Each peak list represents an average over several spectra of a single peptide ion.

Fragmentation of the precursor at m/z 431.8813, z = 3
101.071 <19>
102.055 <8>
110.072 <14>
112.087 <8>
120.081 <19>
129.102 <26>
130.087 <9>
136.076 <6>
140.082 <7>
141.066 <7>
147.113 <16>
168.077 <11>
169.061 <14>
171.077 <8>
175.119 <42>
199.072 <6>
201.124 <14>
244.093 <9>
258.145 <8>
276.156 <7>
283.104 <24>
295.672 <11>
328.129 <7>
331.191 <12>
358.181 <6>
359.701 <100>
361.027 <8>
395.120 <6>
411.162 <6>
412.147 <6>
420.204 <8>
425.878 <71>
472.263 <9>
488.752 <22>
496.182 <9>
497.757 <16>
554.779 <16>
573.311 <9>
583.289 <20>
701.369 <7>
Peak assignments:
y1 175.119
y5^2 295.672
y6^2 331.191
y7^2 359.701
y9^2 497.757
y10^2 554.779
y11^2 583.289
y4-NH3 472.263
y5-NH3 573.311
y7-NH3 701.369
y9-H2O^2 488.752
b2-H2O 168.077
b2-NH3 169.061
b3-NH3 283.104
b4-H2O 411.162
b4-NH3 412.147
a1 101.071
parent-H2O^3 425.878
int NE 244.093
Imm-E 102.055
Imm-R-NH3 112.087
Imm-F 120.081
Assignment: QGNEFGATTGRR [very strong, 99%]
Theoretical neutral mass: 1292.6222 Da; Explained intensity: 73%; Organism: Escherichia coli; Residues whose order the peaks leave open: E4-F5, T8-R11

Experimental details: Taxon: Escherichia coli. Precursor fragmentation: HCD.